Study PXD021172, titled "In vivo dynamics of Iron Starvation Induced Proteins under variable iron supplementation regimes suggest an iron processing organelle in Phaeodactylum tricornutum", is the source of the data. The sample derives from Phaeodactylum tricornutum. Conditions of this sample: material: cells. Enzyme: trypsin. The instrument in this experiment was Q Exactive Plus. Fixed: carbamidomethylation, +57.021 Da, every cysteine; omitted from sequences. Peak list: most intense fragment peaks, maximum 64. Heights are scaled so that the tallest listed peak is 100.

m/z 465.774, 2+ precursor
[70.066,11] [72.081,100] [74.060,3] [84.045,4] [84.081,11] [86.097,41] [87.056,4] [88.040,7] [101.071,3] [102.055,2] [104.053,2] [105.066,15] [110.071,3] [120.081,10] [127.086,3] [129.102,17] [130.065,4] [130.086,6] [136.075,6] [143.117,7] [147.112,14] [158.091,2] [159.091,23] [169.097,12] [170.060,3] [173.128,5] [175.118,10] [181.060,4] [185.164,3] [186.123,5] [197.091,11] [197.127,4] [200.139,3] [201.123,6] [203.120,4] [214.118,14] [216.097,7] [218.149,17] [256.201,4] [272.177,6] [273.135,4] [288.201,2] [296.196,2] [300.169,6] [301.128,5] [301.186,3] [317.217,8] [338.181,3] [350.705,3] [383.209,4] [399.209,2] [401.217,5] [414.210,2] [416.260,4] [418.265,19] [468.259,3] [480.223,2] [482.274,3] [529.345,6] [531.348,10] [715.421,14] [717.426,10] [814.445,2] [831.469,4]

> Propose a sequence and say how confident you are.
VNWITVAK (99%)

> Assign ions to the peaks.
mz,ion
72.081,imm V
86.097,imm L/I
159.091,imm W
418.265,y4
218.149,y2
129.102,y1-H2O
147.112,y1
214.118,b2
84.081,imm K-NH3
197.091,b2-NH3
717.426,y6
531.348,y5
317.217,y3
272.177,internal-WI-CO
300.169,internal-WI
201.123,y2-NH3
130.086,y1-NH3
186.123,a2
301.128,internal-NW
401.217,internal-WIT
273.135,internal-NW-CO
831.469,y7
383.209,internal-WIT-H2O
87.056,imm N
200.139,y2-H2O
74.060,imm T
350.705,y6-NH3^2
414.210,internal-NWI
814.445,y7-NH3

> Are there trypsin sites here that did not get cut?
No missed sites.